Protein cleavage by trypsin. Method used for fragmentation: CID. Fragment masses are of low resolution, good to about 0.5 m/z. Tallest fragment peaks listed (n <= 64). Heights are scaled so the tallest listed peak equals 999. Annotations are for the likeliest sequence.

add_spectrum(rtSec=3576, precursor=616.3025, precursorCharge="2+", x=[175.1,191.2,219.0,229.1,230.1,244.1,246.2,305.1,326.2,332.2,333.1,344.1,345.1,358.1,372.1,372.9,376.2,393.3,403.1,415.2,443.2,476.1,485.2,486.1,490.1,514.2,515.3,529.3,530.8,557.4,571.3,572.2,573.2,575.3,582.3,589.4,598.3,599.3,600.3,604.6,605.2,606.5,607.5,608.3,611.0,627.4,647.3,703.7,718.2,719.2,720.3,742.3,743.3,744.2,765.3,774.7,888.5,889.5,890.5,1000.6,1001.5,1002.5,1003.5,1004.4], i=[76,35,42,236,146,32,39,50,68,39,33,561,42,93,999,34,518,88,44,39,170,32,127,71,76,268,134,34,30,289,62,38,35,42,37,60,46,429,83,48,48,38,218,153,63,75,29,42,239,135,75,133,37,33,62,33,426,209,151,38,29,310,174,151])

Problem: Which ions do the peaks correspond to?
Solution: {"230.1": "y2", "326.2": "y3-H2O", "332.2": "b3", "344.1": "y3", "403.1": "b4", "490.1": "b5", "514.2": "y5", "605.2": "b6", "607.5": "p-H2O++", "627.4": "y6", "718.2": "b7", "719.2": "b7 13C", "742.3": "y7", "743.3": "y7 13C", "888.5": "b9", "889.5": "b9 13C", "1002.5": "b10", "1003.5": "b10 13C"}

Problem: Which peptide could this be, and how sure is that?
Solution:
1) AIM[+15.9949]ASDLGLNPN [very high, 99%]

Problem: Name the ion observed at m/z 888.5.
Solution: m/z 888.5 is due to b9, that is, the first 9 residues (AIMASDLGL), charge 1+.

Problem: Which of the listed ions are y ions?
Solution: y2, y3, y5, y6 and y7.

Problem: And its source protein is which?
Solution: Ribosome-recycling factor (frr, P0A807), residues 81 to 92.